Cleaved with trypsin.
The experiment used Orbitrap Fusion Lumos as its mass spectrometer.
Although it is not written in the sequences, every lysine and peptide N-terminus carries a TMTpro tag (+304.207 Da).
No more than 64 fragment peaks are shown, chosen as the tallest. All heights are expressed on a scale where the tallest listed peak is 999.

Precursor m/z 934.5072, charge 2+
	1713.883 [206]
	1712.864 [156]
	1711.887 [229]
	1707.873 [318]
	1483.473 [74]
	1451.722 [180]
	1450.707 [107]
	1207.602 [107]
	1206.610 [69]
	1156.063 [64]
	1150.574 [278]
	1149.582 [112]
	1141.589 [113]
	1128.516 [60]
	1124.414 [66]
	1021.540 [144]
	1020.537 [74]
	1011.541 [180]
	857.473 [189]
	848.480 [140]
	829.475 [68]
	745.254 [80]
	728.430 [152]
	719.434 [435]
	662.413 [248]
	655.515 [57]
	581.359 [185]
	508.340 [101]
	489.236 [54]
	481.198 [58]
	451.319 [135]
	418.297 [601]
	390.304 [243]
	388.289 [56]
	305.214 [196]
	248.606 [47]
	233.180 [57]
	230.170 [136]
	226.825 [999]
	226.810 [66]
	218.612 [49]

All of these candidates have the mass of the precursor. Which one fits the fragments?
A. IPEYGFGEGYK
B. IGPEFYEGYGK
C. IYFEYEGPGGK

C fits best. Matches among the b and y ions: 5 for A, 9 for B and 14 for C.

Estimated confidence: 0.99
Matched peaks: intact tag (305.21) | a1 (390.30) | b1 (418.30) | y1 (451.32) | y2 (508.34) | b2 (581.36) | y4 (662.41) | y5 (719.43) | b3 (728.43) | a4 (829.48) | y6 (848.48) | b4 (857.47) | y7 (1011.54) | b5 (1020.54) | b6 (1149.58) | b7 (1206.61) | y10 (1450.71) | y10 13C (1451.72)